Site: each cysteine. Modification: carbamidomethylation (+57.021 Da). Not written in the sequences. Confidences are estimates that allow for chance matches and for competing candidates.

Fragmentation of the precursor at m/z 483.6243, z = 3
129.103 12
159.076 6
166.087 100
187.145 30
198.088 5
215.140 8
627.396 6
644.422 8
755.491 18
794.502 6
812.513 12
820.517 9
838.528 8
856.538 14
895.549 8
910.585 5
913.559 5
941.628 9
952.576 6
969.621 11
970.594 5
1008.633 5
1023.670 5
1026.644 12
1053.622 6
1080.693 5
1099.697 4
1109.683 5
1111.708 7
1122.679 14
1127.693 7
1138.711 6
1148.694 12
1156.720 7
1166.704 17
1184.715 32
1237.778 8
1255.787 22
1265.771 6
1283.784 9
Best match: TIRKGAKTIGTGVF (confidence 99%)
Mods: none; Elemental formula: C65H113N19O18; Cleavages seen: 9 of 13; Neutral mass: 1447.851 Da
Identified fragments:
- 159.076: internal GT
- 166.087: y1
- 187.145: a2
- 215.140: b2
- 627.396: b6
- 755.491: b7
- 838.528: b8-H2O
- 856.538: b8
- 941.628: a9
- 969.621: b9
- 1008.633: b10-H2O
- 1026.644: b10
- 1099.697: a11
- 1109.683: b11-H2O
- 1127.693: b11
- 1156.720: a12
- 1166.704: b12-H2O
- 1184.715: b12
- 1255.787: a13
- 1265.771: b13-H2O
- 1283.784: b13

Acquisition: In terms of species, the sample is from Caenorhabditis elegans. Recorded for this sample: strain: syp-4::ha(ie29); gfp::cosa-1(meIs8); genotype: HA-tagged SYP-4, GFP-tagged COSA-1; material: meiotic nuclei from germline; time: young adult (48 hours after L1); medium: peptone-enriched nematode growth medium with E. coli OP50; treatment: bait: anti-HA antibody (SYP-4::HA); extract: anti-HA immunoprecipitation, in-gel digestion. Digestion: chymotrypsin.